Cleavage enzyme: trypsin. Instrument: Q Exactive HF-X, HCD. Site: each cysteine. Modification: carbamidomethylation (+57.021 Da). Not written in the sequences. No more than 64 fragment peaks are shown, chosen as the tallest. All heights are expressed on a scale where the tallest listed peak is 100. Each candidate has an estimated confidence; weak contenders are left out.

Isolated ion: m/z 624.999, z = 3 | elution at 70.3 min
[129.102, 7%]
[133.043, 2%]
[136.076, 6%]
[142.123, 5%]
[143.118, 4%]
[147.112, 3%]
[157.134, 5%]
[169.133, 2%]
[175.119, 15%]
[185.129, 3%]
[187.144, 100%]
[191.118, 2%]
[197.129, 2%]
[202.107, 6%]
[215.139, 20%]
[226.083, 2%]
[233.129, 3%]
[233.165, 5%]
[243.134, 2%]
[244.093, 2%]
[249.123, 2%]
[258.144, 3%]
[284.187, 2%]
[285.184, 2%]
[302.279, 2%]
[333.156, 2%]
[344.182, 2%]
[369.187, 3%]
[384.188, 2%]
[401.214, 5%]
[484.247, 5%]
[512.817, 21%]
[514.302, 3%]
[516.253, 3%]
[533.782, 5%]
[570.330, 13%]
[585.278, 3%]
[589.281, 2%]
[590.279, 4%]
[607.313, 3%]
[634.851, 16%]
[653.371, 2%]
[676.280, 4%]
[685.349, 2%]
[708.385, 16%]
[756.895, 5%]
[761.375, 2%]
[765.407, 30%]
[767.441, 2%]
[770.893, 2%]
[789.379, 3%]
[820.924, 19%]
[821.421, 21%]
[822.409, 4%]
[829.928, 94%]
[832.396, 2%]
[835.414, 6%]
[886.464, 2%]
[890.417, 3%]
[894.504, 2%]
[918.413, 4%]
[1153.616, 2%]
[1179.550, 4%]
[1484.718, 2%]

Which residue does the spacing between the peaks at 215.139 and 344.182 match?
With a residue mass of 129.043, glutamate (E) matches the gap of 129.043.

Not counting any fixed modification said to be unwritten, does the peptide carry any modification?
No, nothing to report.

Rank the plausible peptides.
- TIENFEDLQLRLPER [0.99]

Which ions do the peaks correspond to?
175.12 y1; 187.14 a2; 197.13 b2-H2O; 215.14 b2; 226.08 internal EN-H2O; 243.13 internal IE; 244.09 internal EN; 344.18 b3; 384.19 y3-NH3; 401.21 y3; 512.82 y8^2+; 514.30 y4; 570.33 y9^2+; 634.85 y10^2+; 653.37 y5-NH3; 708.39 y11^2+; 756.90 y12-NH3^2+; 765.41 y12^2+; 820.92 y13-H2O^2+; 821.42 y13-NH3^2+; 829.93 y13^2+; 886.46 y14^2+

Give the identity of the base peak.
The m/z 187.144 peak is a2, meaning the first 2 residues (TI), charge 1+, minus CO.